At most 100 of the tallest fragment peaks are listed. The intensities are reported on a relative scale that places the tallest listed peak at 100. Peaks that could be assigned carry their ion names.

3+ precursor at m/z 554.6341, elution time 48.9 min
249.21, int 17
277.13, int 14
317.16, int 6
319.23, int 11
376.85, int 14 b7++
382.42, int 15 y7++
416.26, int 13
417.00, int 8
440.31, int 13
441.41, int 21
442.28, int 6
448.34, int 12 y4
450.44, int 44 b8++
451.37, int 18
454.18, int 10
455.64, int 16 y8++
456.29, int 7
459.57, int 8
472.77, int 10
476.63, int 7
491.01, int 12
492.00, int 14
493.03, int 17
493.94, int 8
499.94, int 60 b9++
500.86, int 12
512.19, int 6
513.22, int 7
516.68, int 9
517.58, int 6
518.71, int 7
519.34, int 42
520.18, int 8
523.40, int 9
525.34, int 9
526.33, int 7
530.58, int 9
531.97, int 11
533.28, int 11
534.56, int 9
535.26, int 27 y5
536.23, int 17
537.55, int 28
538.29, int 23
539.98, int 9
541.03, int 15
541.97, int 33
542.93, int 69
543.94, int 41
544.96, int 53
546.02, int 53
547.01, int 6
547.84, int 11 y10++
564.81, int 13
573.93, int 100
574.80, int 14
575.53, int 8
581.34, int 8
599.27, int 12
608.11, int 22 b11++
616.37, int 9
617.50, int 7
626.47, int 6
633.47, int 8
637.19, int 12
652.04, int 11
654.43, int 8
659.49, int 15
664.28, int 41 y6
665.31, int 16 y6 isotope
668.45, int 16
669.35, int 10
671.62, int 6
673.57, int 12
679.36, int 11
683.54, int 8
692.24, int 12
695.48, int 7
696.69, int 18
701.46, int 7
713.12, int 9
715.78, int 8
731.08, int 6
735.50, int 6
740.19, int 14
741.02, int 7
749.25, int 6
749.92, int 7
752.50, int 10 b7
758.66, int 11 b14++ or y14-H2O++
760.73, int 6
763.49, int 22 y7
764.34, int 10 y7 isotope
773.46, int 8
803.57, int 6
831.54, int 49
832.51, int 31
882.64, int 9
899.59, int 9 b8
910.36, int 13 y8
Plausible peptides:
1. QVRPSALFVESSVDK	high
Modifications: none | Formula: C73H120N20O24 | Theoretical neutral mass: 1660.8784 Da | Mass error: +1.2 ppm | Share of listed intensity explained: 22% | Backbone bonds with an ion: 6 of 14 | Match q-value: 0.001 | Neutral mass: 1660.880 Da | Order taken from the database: Q1-S5, A6-L7, S12-K15

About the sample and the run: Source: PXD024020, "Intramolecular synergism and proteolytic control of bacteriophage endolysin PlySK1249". The study's record names Streptococcus agalactiae FSL S3-026 and Streptococcus dysgalactiae subsp. equisimilis SK1249. For digestion, trypsin was used. Fragment m/z values are accurate only to about 0.5.